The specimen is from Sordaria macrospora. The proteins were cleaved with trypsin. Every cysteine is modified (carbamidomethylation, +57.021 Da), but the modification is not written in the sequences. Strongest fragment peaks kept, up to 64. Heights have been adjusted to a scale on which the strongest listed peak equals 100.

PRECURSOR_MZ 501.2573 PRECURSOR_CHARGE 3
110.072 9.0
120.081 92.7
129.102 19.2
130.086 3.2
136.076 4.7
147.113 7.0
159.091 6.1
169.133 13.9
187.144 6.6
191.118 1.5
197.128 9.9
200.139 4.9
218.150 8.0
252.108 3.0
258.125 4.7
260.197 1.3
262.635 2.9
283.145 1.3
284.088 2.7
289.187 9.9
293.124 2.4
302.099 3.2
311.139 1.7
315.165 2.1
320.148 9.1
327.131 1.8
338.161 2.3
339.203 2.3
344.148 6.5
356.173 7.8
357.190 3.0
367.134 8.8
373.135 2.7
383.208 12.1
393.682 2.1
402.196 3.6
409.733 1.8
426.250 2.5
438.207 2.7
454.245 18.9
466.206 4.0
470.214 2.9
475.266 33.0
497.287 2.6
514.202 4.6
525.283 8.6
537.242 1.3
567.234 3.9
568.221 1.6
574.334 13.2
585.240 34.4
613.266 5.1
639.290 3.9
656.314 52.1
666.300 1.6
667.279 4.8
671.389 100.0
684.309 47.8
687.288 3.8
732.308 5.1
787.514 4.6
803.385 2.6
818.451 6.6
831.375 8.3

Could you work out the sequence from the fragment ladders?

A neutral mass of 1500.750 Da follows from the precursor at m/z 501.2573 with charge 3+.

y series, C-terminal end first, starting from the mass of water plus a proton (19.018):
y1 147.113: +128.095 = K
y2 218.150: +71.037 = A
y3 289.187: +71.037 = A
y4 475.266: +186.079 = W
y5 574.334: +99.068 = V
y6 671.389: +97.055 = P
y7 818.451: +147.062 = F
Mass difference, last y ion to MH+: 683.31 = a stretch that the mass alone does not identify

We read the b series from the N-terminus, starting from a proton (1.007):
b(n) 356.173: +355.166 = a stretch that the mass alone does not identify
b(n) 470.214: +114.041 = N
b(n) 585.240: +115.026 = D
b(n) 684.309: +99.069 = V
b(n) 831.375: +147.066 = F

Partial sequence: <355.166>NDVFPVWAAK.

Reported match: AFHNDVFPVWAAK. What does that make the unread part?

- AFH: calculated 355.164, observed 355.166
Whole peptide: calculated 1500.751 Da, measured 1500.750.

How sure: 99%
Explained peaks:
* 110.072 = immonium H
* 120.081 = immonium F
* 129.102 = y1-H2O
* 130.086 = y1-NH3
* 147.113 = y1
* 159.091 = immonium W
* 169.133 = int PV-CO
* 191.118 = a2
* 197.128 = int PV
* 200.139 = y2-H2O
* 218.150 = y2
* 252.108 = int HN
* 258.125 = int WA
* 289.187 = y3
* 293.124 = b5++
* 338.161 = b3-H2O
* 356.173 = b3
* 357.190 = int VWA
* 367.134 = int HND
* 383.208 = int PVW
* 409.733 = y7++
* 454.245 = int PVWA
* 466.206 = int HNDV
* 470.214 = b4
* 475.266 = y4
* 514.202 = int FHND
* 525.283 = int PVWAA
* 567.234 = b5-H2O
* 574.334 = y5
* 585.240 = b5
* 656.314 = a6
* 666.300 = b6-H2O
* 667.279 = b6-NH3
* 671.389 = y6
* 684.309 = b6
* 803.385 = a7
* 818.451 = y7
* 831.375 = b7